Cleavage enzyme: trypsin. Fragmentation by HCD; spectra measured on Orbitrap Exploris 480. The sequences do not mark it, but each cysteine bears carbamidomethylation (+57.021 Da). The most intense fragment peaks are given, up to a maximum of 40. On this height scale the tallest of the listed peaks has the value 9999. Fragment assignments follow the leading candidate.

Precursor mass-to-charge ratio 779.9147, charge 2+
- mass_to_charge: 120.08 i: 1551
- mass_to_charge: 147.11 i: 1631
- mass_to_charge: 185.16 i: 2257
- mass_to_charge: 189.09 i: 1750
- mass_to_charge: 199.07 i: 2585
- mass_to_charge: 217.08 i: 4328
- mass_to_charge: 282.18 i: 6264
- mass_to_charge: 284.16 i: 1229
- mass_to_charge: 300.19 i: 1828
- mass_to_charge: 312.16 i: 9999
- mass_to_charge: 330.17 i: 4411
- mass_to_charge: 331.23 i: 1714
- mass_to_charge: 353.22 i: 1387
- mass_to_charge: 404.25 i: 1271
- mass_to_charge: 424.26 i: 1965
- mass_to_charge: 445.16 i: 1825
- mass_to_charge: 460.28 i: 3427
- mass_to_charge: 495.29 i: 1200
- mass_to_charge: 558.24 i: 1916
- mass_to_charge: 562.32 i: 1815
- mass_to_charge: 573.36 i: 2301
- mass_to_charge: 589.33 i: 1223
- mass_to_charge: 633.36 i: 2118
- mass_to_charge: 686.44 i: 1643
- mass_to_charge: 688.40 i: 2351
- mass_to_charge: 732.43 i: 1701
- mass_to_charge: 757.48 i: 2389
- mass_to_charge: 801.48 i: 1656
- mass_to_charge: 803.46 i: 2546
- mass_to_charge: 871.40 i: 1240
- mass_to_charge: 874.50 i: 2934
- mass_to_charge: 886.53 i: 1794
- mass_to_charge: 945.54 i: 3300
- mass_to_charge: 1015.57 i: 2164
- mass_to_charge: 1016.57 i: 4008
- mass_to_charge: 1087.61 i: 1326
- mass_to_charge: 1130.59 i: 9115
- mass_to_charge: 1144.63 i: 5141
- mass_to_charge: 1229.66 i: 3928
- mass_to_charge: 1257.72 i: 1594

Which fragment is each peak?
147.11 [y1 +K] | 331.23 [y3 +AL] | 460.28 [y4 +E] | 573.36 [y5 +I] | 686.44 [y6 +L] | 757.48 [y7 +A] | 886.53 [y8 +E] | 1015.57 [y9 +E] | 1130.59 [y10 +D] | 1229.66 [y11 +V] | 217.08 [b2 +DT] | 330.17 [b3 +L] | 199.07 [b2-H2O] | 312.16 [b3-H2O] | 189.09 [a2] | 445.16 [internal-DEEA]

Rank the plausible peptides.
DTLVDEEALIEALK
How sure: 0.99
Likely co-fragmented peptide: VSILGAAAAAVASASAVK/2 at m/z 778.96, with 300.19 [b3] | 404.25 [y4] | 562.32 [y6] | 633.36 [y7] | 732.43 [y8] | 803.46 [y9] | 874.50 [y10] | 945.54 [y11] | 1016.57 [y12] | 1087.61 [y13] | 1144.63 [y14] | 1257.72 [y15]